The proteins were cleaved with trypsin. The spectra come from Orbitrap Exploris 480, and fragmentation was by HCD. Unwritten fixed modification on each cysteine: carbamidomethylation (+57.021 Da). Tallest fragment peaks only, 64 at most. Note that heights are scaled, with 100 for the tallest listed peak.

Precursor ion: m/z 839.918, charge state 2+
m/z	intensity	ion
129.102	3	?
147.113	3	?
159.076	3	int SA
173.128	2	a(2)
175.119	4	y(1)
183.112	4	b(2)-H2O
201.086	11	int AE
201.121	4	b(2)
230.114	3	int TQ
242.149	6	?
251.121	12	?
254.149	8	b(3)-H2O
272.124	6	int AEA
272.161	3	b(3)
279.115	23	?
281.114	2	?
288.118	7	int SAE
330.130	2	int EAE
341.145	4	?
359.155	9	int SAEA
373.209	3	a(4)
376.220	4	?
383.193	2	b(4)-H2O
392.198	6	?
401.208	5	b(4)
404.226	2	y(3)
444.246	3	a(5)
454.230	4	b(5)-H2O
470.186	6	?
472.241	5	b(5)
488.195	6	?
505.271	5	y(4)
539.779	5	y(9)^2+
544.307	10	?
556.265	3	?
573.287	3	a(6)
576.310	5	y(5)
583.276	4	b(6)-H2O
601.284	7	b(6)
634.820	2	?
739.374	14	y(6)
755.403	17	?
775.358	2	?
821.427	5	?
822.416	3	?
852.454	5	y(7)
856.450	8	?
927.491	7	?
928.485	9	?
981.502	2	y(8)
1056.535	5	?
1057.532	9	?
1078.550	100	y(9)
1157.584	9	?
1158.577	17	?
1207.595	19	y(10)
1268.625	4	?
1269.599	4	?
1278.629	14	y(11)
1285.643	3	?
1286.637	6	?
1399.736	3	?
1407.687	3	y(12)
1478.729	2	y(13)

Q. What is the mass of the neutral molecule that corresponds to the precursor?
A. The value is 1677.821 Da, the product of (m/z − 1.00728) and 2.

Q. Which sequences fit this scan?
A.
  LSAEAEPEIYATTQR - 99%
Looks chimeric with: MFIQTEATPNPATQK/2 at m/z 838.92, with y(1) at 147.113 | b(2) at 279.115 | y(3) at 376.220 | b(3) at 392.198 | y(5) at 544.307 | y(7) at 755.403 | y(8) at 856.450 | y(9) at 927.491 | y(10) at 1056.535 | y(11) at 1157.584 | y(12) at 1285.643